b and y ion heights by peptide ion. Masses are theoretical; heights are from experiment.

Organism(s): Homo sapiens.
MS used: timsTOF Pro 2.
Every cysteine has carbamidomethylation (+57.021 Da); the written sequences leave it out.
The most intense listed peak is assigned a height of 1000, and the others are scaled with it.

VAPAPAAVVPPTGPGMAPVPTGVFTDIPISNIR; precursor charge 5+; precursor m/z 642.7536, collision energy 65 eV
  268.166 [1000] <b3>
  436.255 [658] <b5>
  489.278 [419] <y4>
  699.415 [214] <y6>
  812.499 [376] <y7>

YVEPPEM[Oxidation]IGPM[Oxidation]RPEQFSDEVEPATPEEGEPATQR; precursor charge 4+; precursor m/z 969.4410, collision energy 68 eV
  263.139 [527] <b2>
  286.661 [1000] <y5++>
  303.178 [359] <y2>
  404.225 [496] <y3>
  444.215 [527] <y8++>
  475.262 [443] <y4>
  489.234 [313] <b4>
  557.262 [618] <y10++>
  572.315 [771] <y5>
  607.786 [695] <y11++>
  643.305 [481] <y12++>
  691.831 [565] <y13++>
  701.358 [1000] <y6>
  716.834 [725] <b12++>
  756.352 [458] <y14++>
  758.379 [290] <y7>
  870.408 [595] <y16++>
  887.422 [511] <y8>
  893.911 [786] <b15++>
  1010.961 [573] <b17++>
  1016.464 [450] <y9>
  1032.471 [229] <b9>
  1113.517 [794] <y10>
  1132.996 [489] <b19++>
  1214.565 [359] <y11>
  1247.051 [237] <b21++>
  1382.655 [206] <y13>
  1511.697 [832] <y14>
  1933.882 [176] <b16>

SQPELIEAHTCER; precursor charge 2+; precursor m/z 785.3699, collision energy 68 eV
  216.098 [364] <b2>
  304.162 [304] <y2>
  313.151 [375] <b3>
  442.193 [435] <b4>
  464.192 [163] <y3>
  555.277 [321] <b5>
  565.240 [630] <y4>
  702.299 [647] <y5>
  773.336 [598] <y6>
  902.378 [641] <y7>
  1005.500 [288] <b9>
  1015.463 [973] <y8>
  1128.547 [304] <y9>
  1257.589 [359] <y10>
  1354.642 [1000] <y11>

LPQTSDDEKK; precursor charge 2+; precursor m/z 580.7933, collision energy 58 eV
  275.208 [406] <y2>
  339.203 [835] <b3>
  519.277 [1000] <y4>
  527.282 [527] <b5>
  634.304 [417] <y5>
  721.336 [593] <y6>
  822.384 [428] <y7>
  950.443 [264] <y8>
  1047.495 [472] <y9>

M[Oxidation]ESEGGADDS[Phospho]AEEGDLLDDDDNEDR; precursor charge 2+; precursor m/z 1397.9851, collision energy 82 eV
  277.085 [548] <b2>
  290.146 [255] <y2>
  364.117 [459] <b3>
  419.188 [162] <y3>
  493.160 [212] <b4>
  533.231 [1000] <y4>
  550.181 [151] <b5>
  607.203 [143] <b6>
  648.258 [205] <y5>
  678.240 [216] <b7>
  763.285 [394] <y6>
  793.267 [251] <b8>
  878.312 [502] <y7>
  908.294 [205] <b9>
  993.339 [409] <y8>
  1075.292 [166] <b10>
  1106.423 [185] <y9>
  1146.329 [154] <b11>
  1219.507 [235] <y10>
  1275.372 [162] <b12>
  1334.534 [154] <y11>
  1391.556 [93] <y12>
  1404.414 [147] <b13>
  1461.436 [93] <b14>
  1520.598 [174] <y13>
  1576.463 [112] <b15>
  1649.641 [201] <y14>
  1720.678 [182] <y15>
  1802.631 [39] <b17>
  1887.676 [162] <y16>
  1917.658 [147] <b18>

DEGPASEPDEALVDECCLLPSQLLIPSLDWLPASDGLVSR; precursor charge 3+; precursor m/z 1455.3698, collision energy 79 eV
  367.196 [967] <y7++>
  557.220 [541] <b6>
  686.263 [754] <b7>
  733.384 [197] <y7>
  783.316 [1000] <b8>
  806.920 [655] <y15++>
  901.474 [901] <y9>
  1132.618 [852] <y21++>
  1428.748 [901] <y13>
  1612.833 [147] <y15>
  1725.917 [524] <y16>

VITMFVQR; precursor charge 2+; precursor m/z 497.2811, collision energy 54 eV
  175.119 [1000] <y1>
  213.160 [577] <b2>
  303.178 [115] <y2>
  402.246 [705] <y3>
  549.314 [949] <y4>
  680.355 [397] <y5>
  781.403 [769] <y6>
  894.487 [231] <y7>

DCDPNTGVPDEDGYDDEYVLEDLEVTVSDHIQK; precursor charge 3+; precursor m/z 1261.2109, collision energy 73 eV
  275.171 [511] <y2>
  391.092 [267] <b3>
  488.145 [322] <b4>
  525.314 [267] <y4>
  640.341 [100] <y5>
  703.235 [656] <b6>
  727.373 [989] <y6>
  756.881 [500] <y13++>
  760.257 [578] <b7>
  826.442 [333] <y7>
  859.325 [733] <b8>
  927.489 [922] <y8>
  1026.558 [1000] <y9>
  1155.600 [600] <y10>
  1200.447 [444] <b11>
  1268.684 [678] <y11>
  1291.593 [567] <y22++>
  1356.114 [656] <y23++>
  1383.711 [111] <y12>
  1462.154 [522] <y25++>
  1540.199 [411] <y27++>
  1590.723 [544] <y28++>
  1647.744 [389] <y29++>